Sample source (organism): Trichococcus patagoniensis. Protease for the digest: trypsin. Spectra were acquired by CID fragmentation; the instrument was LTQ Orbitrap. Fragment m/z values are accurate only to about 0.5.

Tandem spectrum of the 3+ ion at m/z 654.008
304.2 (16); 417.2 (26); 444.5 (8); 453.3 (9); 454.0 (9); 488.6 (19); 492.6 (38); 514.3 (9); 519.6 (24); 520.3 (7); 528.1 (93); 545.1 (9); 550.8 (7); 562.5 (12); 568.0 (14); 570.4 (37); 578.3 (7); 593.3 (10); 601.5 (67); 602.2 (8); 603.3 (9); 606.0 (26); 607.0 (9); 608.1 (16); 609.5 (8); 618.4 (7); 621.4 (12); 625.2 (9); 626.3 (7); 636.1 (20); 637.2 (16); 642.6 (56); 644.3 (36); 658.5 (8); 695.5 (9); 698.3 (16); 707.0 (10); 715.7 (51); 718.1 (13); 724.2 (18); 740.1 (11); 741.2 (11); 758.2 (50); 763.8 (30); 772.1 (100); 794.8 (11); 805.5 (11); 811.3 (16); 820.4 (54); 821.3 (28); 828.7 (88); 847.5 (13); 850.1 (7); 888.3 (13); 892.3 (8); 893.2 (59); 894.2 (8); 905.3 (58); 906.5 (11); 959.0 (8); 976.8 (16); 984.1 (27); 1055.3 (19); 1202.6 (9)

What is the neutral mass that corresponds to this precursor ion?
1959.002 Da, from (m/z − 1.00728) × 3.

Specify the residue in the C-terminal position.
Arginine, i.e. R.

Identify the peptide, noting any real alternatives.
  NGLHTNALYAFNNILER: confident

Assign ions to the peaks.
mz,ion
304.2,y2
417.2,y3
453.3,y7++
488.6,y8++
492.6,b9++
528.1,b10++
570.4,y9++
601.5,b11++
644.3,y5
658.5,b12++
707.0,b13-H2O++
715.7,b13++
741.2,y6-NH3
758.2,y6
772.1,b14++
828.7,b15++
888.3,y7-NH3
893.2,b16++
905.3,y7
906.5,y7 isotope
1055.3,b10
1202.6,b11

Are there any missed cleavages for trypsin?
Missed cleavages: none.